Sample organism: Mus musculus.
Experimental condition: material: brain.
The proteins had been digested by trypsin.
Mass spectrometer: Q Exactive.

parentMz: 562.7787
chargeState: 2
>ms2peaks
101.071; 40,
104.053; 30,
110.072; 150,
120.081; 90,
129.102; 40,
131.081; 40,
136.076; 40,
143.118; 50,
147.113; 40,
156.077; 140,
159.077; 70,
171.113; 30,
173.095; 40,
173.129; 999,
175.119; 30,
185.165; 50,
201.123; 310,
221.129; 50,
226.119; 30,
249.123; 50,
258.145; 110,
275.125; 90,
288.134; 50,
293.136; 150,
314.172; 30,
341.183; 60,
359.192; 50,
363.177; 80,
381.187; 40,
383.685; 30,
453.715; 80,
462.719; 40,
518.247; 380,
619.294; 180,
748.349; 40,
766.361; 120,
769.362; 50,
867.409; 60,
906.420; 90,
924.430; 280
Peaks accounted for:
y1 +H	156.077
y2 +H	293.136
y4 +PQ	518.247
y5 +T	619.294
y6 +F	766.361
y6++	383.685
y7 +T	867.409
y8 +G	924.430
y8++	462.719
b2 +SL	201.123
b3 +G	258.145
b4 +T	359.192
y2-H2O	275.125
y6-H2O	748.349
y8-H2O	906.420
y8-H2O++	453.715
b4-H2O	341.183
a2	173.129
internal-GT-CO	131.081
internal-LG-CO	143.118
internal-GT	159.077
internal-LG	171.113
internal-TF-CO	221.129
internal-PQ	226.119
internal-TF	249.123
internal-PQH	363.177
imm Q	101.071
imm H	110.072
imm F	120.081
Candidate sequences: {"SLGTFTPQHH": 0.99}
Formula: C50H73N15O15
Calculated monoisotopic mass: 1123.5411 Da
Explained intensity: 90%
Bonds covered: 7 of 9
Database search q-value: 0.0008
Protein match: Voltage-gated potassium channel subunit beta-1 (Kcnab1, P63143)
Neutral mass: 1123.543 Da